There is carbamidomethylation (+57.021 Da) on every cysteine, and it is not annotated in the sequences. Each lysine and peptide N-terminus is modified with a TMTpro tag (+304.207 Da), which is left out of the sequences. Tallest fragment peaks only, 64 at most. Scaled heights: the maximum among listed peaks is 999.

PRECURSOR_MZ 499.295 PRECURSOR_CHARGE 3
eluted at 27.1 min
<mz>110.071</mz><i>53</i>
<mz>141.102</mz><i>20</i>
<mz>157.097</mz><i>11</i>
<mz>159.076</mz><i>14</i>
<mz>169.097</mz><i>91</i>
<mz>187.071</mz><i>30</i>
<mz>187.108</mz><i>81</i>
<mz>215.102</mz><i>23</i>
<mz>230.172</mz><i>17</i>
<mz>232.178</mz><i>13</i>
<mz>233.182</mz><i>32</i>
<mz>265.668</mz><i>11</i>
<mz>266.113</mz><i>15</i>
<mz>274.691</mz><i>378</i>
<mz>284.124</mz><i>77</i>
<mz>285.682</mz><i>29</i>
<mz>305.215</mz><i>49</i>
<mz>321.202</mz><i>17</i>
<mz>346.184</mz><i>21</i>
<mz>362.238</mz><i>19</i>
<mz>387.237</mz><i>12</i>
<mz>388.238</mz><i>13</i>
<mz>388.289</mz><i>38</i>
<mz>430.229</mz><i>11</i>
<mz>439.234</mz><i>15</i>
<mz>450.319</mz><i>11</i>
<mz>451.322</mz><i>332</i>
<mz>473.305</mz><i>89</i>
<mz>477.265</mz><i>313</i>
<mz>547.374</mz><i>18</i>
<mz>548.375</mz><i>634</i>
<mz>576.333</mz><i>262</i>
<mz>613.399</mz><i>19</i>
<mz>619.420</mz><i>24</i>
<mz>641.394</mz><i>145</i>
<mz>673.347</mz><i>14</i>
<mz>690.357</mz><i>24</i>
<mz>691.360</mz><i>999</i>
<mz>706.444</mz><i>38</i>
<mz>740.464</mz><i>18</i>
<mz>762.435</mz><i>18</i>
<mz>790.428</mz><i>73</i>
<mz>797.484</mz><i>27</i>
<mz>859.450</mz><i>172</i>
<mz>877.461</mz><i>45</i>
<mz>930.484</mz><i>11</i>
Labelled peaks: {"141.102": "internal AP-CO", "159.076": "internal SA", "169.097": "internal AP", "187.108": "internal VS", "215.102": "internal DV", "274.691": "y2^2", "305.215": "tag ion", "362.238": "b1", "451.322": "y1", "477.265": "b2", "548.375": "y2", "576.333": "b3", "673.347": "b4-H2O", "691.360": "b4", "706.444": "y4", "762.435": "a5", "790.428": "b5", "859.450": "b6-H2O", "877.461": "b6", "930.484": "b7-H2O"}
ID: GDVDVSAPK, 90%
Elemental formula: C53[13C]14H112N12[15N]4O21
Calculated monoisotopic mass: 1494.8539 Da
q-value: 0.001
Source protein: Neuroblast differentiation-associated protein AHNAK (AHNAK, Q09666)
Neutral mass: 1494.863 Da
Order taken from the database: none

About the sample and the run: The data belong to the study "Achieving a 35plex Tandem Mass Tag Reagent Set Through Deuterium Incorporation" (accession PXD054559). The sample originates from Homo sapiens. Experimental condition: material: cells. Proteolysis: trypsin. For these spectra the fragmentation method was HCD.